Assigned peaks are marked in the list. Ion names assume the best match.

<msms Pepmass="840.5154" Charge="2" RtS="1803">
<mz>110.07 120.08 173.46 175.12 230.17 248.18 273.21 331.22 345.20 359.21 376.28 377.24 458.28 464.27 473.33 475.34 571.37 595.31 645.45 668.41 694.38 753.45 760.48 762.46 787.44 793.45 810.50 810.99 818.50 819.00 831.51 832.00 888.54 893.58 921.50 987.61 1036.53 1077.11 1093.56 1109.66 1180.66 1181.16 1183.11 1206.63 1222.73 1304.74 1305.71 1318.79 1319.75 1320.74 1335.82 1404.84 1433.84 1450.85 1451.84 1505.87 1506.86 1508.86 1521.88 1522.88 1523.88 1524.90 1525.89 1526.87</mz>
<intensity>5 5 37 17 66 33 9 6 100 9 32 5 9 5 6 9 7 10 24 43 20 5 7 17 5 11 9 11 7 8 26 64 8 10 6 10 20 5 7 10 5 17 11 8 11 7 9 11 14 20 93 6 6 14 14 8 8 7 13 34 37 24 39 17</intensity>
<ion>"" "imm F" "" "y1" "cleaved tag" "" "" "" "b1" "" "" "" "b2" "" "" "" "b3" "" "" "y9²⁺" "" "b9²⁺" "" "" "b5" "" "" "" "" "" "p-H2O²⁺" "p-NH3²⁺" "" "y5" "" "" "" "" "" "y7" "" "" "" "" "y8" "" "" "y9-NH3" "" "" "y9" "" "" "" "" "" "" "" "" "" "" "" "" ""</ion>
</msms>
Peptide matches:
- (tmt)-N(deam)LLSETIFK(tmt)R | 0.90
Molecular formula: C71[13C]8H132N16[15N]2O21 | Calculated mass: 1679.0024 Da | Share of listed intensity explained: 42% | Bonds covered: 5 of 9 | Source protein: A-kinase anchor protein 3 (AKAP3, O75969) | Taxon: Homo sapiens | Order taken from the database: S4-E5, T6-K9

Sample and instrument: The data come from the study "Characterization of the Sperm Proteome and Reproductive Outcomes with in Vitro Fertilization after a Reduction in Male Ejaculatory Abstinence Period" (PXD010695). Species: Homo sapiens. The peptides come from proteins digested with trypsin. How were the spectra acquired? On Orbitrap Fusion, using HCD.